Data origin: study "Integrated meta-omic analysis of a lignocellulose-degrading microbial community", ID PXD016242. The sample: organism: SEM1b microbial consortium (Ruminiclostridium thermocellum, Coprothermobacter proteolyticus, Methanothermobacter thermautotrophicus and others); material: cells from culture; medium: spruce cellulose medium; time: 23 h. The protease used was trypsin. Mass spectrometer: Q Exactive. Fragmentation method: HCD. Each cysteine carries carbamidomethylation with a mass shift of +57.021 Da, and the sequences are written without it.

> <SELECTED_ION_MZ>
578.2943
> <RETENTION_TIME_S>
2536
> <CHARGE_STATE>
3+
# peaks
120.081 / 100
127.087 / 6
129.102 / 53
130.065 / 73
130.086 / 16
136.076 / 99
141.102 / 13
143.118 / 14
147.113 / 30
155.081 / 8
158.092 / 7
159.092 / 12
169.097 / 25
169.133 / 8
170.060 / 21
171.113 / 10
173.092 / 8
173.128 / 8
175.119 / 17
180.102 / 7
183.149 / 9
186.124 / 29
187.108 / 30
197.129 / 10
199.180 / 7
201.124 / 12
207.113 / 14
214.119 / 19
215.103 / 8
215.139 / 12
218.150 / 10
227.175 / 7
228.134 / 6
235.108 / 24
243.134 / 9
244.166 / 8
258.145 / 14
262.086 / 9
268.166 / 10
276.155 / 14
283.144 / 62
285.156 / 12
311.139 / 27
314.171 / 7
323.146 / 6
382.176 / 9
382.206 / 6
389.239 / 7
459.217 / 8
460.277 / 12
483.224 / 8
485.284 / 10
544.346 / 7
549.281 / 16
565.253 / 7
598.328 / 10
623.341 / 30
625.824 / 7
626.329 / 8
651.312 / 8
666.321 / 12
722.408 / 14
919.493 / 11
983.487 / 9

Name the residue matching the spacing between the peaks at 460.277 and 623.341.
The residue mass of tyrosine (Y) is 163.063, which matches the gap of 163.064.

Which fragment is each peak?
147.113 is y1; 276.155 is y2; 389.239 is y3; 460.277 is y4; 623.341 is y5; 722.408 is y6; 983.487 is y8; 625.824 is y11^2; 311.139 is b2; 382.176 is b3; 483.224 is b4; 651.312 is b6; 129.102 is y1-H2O; 130.086 is y1-NH3; 258.145 is y2-H2O; 919.493 is y8-CH4SO; 283.144 is a2; 141.102 is int PA-CO; 143.118 is int AV-CO; 155.081 is int AT-H2O; 169.097 is int PA; 171.113 is int AV; 173.092 is int AT; 186.124 is int VN-CO; 207.113 is int YA-CO; 214.119 is int VN; 215.139 is int LE-CO; 235.108 is int YA; 243.134 is int LE; 262.086 is int NM(ox); 268.166 is int PAV; 285.156 is int AVN; 314.171 is int ALE; 382.206 is int PAVN; 120.081 is imm(F); 136.076 is imm(Y); 626.329 is y11^2 M+1

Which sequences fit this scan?
YFATPAVNM(ox)VYALEK, firm, 99%

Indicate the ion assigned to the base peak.
The annotation at m/z 120.081 is imm(F), which stands for the immonium ion of phenylalanine.

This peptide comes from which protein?
Alanine--glyoxylate aminotransferase 1 (COPRO5265_1352, B5Y5X4, Coprothermobacter proteolyticus), residues 238 to 252.

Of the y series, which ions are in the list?
y1, y2, y3, y4, y5, y6, y8 and y11.